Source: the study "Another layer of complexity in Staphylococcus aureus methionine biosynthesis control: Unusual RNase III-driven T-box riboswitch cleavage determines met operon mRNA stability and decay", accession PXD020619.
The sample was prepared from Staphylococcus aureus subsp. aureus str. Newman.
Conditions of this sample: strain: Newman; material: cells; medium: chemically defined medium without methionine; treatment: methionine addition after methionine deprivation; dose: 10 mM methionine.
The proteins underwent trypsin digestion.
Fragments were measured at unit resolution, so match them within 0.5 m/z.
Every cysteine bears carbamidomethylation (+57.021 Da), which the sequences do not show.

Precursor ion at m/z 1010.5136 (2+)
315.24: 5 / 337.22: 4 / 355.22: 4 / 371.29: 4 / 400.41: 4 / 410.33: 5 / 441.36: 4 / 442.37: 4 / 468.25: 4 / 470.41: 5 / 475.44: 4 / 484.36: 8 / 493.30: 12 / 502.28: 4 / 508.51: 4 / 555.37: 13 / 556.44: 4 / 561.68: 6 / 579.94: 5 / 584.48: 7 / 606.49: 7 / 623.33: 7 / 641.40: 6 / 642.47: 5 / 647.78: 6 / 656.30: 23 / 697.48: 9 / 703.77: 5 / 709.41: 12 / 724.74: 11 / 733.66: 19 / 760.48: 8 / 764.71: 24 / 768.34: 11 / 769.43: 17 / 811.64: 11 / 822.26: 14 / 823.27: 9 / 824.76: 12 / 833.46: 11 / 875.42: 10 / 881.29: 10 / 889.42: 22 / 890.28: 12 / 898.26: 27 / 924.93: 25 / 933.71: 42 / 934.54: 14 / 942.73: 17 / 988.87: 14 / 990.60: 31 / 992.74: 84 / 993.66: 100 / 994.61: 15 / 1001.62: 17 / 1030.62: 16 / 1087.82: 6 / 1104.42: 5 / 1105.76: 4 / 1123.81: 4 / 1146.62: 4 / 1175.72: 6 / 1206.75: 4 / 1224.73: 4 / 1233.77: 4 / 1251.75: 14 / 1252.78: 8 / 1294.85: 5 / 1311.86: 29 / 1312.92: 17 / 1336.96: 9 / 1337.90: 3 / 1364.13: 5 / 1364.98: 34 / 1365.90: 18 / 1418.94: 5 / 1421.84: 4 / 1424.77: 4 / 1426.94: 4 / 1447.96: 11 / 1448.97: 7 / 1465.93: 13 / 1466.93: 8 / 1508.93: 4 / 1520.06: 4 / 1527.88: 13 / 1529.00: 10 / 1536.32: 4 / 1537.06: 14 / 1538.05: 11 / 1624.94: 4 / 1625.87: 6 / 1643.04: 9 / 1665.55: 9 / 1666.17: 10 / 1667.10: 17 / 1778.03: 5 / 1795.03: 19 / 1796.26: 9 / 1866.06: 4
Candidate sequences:
1) IQK[Label:13C(6)15N(2)]DTDR[Label:13C(6)15N(4)]DNFLTAEEAK[Label:13C(6)15N(2)] [firm]
Elemental formula: C66[13C]18H136N16[15N]8O32; Calculated monoisotopic mass: 2019.0119 Da; Precursor error: +0.4 ppm; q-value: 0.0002; Precursor neutral mass: 2019.013 Da; Order not fixed by the main ion series: I1-K3, N9-F10
Assigned peaks: 933.71 [b16^2], 1364.98 [b11], 990.60 [b8], 1311.86 [y11], 898.26 [b15^2], 764.71 [y13^2], 656.30 [y6], 1795.03 [b15], 733.66 [b12^2], 1365.90 [b11 iso1], 769.43 [y7], 1001.62 [precursor-18^2], 1312.92 [y11 iso1], 1030.62 [y9], 1537.06 [b13], 822.26 [y14^2], 1251.75 [b10], 1465.93 [b12], 1527.88 [y13], 555.37 [y5], 709.41 [b6], 493.30 [b4], 1447.96 [b12-18], 1538.05 [b13 iso1], 881.29 [y15-18^2], 1666.17 [b14], 875.42 [b7], 1529.00 [y13 iso1], 1643.04 [y14], 1466.93 [b12 iso1], 1252.78 [b10 iso1], 484.36 [y4], 1625.87 [y14-17], 1087.82 [b9-17], 1778.03 [b15-17], 1294.85 [y11-17], 1624.94 [y14-18], 556.44 [y5 iso1], 1426.94 [y12], 1233.77 [b10-18], 475.44 [b4-18], 355.22 [y3], 1866.06 [b16], 1508.93 [a13], 1520.06 [b13-17], 337.22 [y3-18]